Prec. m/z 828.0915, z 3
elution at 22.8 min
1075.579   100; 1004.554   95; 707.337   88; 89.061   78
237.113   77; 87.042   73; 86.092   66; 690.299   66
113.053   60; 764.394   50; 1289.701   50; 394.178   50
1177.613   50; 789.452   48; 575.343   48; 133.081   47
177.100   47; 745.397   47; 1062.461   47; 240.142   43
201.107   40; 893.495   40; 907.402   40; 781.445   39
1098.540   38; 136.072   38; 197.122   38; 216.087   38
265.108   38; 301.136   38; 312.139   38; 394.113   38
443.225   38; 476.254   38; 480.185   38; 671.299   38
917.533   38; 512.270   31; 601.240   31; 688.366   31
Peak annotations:
575.343 y5
917.533 y8 +QTL
1004.554 y9 +S
707.337 b6
690.299 b6-NH3
443.225 QSNI internal
First choice: TYQSNIGGTASLITASQTLVESLK (prob. 0.55)
Measured neutral mass: 2481.253 Da

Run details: Recorded for this sample: organism: Helicobacter pylori. Proteolysis: trypsin.